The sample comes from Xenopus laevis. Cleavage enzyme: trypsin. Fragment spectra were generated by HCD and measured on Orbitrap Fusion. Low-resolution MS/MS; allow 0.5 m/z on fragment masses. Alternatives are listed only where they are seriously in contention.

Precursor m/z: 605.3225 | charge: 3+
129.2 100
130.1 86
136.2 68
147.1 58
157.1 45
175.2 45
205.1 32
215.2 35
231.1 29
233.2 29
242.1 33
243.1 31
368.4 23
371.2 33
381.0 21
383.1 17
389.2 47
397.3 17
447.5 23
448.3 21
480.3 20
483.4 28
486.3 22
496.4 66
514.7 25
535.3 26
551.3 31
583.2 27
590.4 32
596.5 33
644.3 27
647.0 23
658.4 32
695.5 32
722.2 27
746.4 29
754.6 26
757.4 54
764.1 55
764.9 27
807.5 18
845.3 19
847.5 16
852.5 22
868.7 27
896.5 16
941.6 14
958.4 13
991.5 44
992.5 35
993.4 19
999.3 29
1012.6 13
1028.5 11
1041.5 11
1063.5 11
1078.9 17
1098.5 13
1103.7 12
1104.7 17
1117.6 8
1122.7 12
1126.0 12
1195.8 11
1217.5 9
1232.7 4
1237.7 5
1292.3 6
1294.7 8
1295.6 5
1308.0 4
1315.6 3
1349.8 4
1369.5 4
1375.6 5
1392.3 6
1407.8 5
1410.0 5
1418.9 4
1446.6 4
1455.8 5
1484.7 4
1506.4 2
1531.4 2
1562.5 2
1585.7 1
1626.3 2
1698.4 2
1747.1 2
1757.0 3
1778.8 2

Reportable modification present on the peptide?
None.

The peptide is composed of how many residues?
17 residues.

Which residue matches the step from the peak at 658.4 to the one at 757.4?
Gap: 99.0 | Match: valine (V) | Residue mass: 99.1

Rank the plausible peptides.
SSITMVGFPHVTAPELK (prob. 0.99)

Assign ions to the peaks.
y1-H2O: 129.2
y1: 147.1
b2: 175.2
y2-H2O: 242.1
b4-H2O or y3-H2O: 371.2
y3 or b4: 389.2
y4: 486.3
y9 2+: 496.4
y6: 658.4
y7: 757.4
y14 2+: 764.1
y9: 991.5
y9 iso1: 992.5
y12: 1294.7
y12 iso1: 1295.6

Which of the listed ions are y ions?
y1, y4, y6, y7, y9, y12 and y14.